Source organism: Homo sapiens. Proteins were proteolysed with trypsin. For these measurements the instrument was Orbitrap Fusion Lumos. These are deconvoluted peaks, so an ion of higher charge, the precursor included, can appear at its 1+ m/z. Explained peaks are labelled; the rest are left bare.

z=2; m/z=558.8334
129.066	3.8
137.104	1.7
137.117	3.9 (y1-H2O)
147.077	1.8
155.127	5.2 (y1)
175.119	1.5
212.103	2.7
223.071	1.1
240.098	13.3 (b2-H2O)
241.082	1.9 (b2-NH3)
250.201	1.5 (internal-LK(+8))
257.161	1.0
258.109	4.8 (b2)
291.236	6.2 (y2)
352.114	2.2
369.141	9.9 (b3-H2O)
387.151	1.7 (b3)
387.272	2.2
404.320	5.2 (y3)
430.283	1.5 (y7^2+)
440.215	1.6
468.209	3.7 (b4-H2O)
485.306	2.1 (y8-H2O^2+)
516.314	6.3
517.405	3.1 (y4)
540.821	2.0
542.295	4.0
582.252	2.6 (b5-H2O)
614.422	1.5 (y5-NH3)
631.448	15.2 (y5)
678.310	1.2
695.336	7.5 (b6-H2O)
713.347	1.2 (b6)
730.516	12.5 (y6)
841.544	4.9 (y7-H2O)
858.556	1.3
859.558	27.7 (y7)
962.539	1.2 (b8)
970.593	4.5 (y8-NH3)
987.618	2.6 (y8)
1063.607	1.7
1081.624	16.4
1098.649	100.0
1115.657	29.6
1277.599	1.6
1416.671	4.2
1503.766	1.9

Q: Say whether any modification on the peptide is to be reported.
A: Yes. Reportable: a heavy SILAC label on K8 and a heavy SILAC label on K9.

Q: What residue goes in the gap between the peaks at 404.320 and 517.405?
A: A residue mass of 113.084, that of leucine or isoleucine (L/I), matches the observed gap of 113.085.

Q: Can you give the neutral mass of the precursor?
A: (m/z − 1.00728) × 2 = 1115.652 Da.

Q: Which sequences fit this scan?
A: {"EQEVNILK(+8)K(+8)": 0.99}

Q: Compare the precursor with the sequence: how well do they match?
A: The error is +0.1 ppm, given a calculated m/z of 558.8333.